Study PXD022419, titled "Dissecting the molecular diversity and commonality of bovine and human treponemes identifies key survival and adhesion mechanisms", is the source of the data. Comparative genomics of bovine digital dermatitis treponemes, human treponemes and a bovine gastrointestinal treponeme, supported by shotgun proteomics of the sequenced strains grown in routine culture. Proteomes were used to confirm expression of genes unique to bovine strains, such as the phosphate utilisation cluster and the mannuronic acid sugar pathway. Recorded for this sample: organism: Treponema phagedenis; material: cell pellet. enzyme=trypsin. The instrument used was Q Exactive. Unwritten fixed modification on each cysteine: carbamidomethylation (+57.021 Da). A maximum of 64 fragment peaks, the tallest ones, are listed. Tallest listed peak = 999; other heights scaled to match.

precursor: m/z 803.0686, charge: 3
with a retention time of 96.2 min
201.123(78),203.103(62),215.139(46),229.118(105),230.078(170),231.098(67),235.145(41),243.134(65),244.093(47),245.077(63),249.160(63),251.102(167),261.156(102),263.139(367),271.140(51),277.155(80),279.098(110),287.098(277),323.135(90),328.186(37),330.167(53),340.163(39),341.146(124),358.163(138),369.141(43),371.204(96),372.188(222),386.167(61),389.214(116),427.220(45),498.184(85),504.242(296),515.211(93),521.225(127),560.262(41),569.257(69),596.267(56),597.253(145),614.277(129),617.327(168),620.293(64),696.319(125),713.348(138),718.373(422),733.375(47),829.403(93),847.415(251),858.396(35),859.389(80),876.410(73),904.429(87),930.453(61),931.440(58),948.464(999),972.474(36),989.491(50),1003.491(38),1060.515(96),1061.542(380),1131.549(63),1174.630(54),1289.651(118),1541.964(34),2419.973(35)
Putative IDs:
1. DNGVEVVYLEDLITETLDQNK (confident, 98%)
PTMs: none | Calculated mass: 2406.1802 Da | Bonds covered: 18 of 20 | Protein match: Arginine deiminase (arcA, A0AAE6IX00) | Observed mass: 2406.184 Da | Order not fixed by the main ion series: D1-N2, N20-K21
Fragment matches:
| m/z | ion |
|---|---|
| 201.123 | int VE-CO |
| 203.103 | int TE-CO |
| 215.139 | int IT |
| 229.118 | int VE |
| 230.078 | b2 |
| 231.098 | int TE |
| 235.145 | int VY-CO |
| 243.134 | int LE |
| 244.093 | int DQ |
| 245.077 | int ED |
| 249.160 | int YL-CO |
| 261.156 | y2 |
| 263.139 | int VY |
| 271.140 | int NGV |
| 277.155 | int YL |
| 287.098 | b3 |
| 328.186 | int VEV |
| 330.167 | int TLD |
| 358.163 | int LED |
| 369.141 | b4-NH3 |
| 371.204 | y3-H2O |
| 372.188 | y3-NH3 |
| 386.167 | b4 |
| 389.214 | y3 |
| 498.184 | b5-NH3 |
| 504.242 | y4 |
| 515.211 | b5 |
| 521.225 | int YLED |
| 596.267 | b6-H2O |
| 597.253 | b6-NH3 |
| 614.277 | b6 |
| 617.327 | y5 |
| 696.319 | b7-NH3 |
| 713.348 | b7 |
| 718.373 | y6 |
| 829.403 | y7-H2O |
| 847.415 | y7 |
| 858.396 | b8-H2O |
| 859.389 | b8-NH3 |
| 876.410 | b8 |
| 930.453 | y8-H2O |
| 931.440 | y8-NH3 |
| 948.464 | y8 |
| 972.474 | b9-NH3 |
| 989.491 | b9 |
| 1061.542 | y9 |
| 1174.630 | y10 |
| 1289.651 | y11 |